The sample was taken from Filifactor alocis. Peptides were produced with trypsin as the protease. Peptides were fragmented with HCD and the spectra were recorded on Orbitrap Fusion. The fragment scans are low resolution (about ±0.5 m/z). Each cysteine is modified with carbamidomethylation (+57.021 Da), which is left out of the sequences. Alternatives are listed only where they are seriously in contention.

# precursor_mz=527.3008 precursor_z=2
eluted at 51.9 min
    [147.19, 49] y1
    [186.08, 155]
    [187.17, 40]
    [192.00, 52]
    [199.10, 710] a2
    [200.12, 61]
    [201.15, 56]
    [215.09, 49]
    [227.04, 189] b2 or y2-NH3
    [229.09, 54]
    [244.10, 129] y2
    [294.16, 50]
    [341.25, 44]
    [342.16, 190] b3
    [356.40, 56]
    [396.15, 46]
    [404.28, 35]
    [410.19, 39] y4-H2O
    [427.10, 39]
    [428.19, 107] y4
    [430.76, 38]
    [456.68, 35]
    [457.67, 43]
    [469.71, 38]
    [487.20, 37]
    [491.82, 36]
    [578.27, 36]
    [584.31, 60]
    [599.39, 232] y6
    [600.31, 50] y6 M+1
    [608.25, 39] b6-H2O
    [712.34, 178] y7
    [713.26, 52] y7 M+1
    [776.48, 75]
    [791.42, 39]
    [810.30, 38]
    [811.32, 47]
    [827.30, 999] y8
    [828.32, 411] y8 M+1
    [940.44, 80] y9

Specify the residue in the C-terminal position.
K (lysine).

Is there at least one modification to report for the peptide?
No reportable modification.

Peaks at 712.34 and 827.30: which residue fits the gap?
The residue mass of aspartate (D) is 115.03, which matches the gap of 114.96.

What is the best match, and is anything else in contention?
LIDIGNPSPK
Conf.: 0.99

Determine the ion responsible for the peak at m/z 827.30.
m/z 827.30 corresponds to y8, i.e. the last 8 residues (DIGNPSPK), charge 1+.